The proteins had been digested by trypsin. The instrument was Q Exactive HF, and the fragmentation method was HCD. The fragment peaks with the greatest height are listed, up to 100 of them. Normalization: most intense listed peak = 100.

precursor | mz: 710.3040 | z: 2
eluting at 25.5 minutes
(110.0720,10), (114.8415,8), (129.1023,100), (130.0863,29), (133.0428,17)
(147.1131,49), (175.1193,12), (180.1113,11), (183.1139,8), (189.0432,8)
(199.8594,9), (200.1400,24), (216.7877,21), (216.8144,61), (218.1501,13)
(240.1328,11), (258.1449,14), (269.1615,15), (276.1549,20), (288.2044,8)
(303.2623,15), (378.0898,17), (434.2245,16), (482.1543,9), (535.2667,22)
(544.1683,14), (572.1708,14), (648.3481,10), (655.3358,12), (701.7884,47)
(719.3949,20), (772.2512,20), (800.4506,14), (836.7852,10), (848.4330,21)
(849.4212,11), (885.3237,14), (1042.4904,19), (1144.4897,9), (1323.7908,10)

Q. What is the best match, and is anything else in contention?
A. C(+57.02)GC(+57.02)GHEALTGTEK (0.99)

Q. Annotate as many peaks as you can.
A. y(1)-H2O 129.1023, y(1) 147.1131, precursor-NH3++ 701.7884, y(1)-NH3 130.0863, y(5) 535.2667, y(8) 848.4330, y(2) 276.1549, b(7) 772.2512, y(7) 719.3949, b(3) 378.0898, a(1) 133.0428, y(4) 434.2245, b(8) 885.3237, b(5) 572.1708, y(2)-H2O 258.1449, immonium H 110.0720, y(6) 648.3481